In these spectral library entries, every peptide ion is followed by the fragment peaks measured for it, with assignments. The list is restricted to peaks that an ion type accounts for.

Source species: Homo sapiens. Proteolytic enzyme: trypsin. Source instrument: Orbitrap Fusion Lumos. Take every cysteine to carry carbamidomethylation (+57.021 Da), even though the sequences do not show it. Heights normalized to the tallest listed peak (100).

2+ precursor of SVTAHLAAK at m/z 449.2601
110.071 57 Imm-H
129.101 19 y1-H2O
130.086 8 y1-NH3
147.112 14 y1
159.112 100 a2
187.107 23 b2
218.146 7 y2
356.209 11 y7^2+
409.217 11 internal-VTAH
440.752 8 precursor-NH3^2+
539.329 13 y5
610.366 15 y6
711.413 52 y7
Estimated confidence: near certain